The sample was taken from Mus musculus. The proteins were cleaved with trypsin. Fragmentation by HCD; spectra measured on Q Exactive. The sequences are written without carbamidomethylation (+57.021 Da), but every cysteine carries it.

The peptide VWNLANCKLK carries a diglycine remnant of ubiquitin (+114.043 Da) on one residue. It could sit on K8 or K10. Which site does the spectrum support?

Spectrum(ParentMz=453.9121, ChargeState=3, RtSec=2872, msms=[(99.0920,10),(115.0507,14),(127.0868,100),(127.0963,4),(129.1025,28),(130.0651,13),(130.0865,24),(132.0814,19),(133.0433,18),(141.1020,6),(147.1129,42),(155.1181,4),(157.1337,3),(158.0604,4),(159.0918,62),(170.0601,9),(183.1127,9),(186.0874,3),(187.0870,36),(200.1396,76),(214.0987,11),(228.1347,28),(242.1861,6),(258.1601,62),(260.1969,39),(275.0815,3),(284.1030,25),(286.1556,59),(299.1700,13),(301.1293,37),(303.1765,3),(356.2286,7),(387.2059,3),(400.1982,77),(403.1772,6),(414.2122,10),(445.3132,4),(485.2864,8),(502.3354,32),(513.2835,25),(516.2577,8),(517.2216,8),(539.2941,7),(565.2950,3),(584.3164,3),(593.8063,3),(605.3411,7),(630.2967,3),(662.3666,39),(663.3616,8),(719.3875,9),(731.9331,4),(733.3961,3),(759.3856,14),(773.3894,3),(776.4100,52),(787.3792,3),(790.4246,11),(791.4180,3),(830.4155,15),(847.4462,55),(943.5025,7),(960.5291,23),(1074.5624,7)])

The assignment to K8 agrees with y_1 at 147.1129 and y_2 at 260.1969, while the assignment to K10 does not. The site turns out to be K8: VWNLANCK(gg)LK.

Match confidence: 99%
Annotation: 147.1129 y_1 | 260.1969 y_2 | 502.3354 y_3 | 662.3666 y_4 | 776.4100 y_5 | 847.4462 y_6 | 960.5291 y_7 | 286.1556 b_2 | 400.1982 b_3 | 513.2835 b_4 | 584.3164 b_5 | 129.1025 y_1-H2O | 130.0865 y_1-NH3 | 242.1861 y_2-H2O | 759.3856 y_5-NH3 | 830.4155 y_6-NH3 | 943.5025 y_7-NH3 | 258.1601 a_2 | 485.2864 a_4 | 186.0874 internal AN | 200.1396 internal NL-CO | 228.1347 internal NL | 275.0815 internal NC | 299.1700 internal NLA | 301.1293 internal WN | 356.2286 internal K(gg)L | 403.1772 internal CK(gg) | 414.2122 internal WNL | 516.2577 internal CK(gg)L | 517.2216 internal NCK(gg) | 133.0433 Imm-C(cam) | 159.0918 Imm-W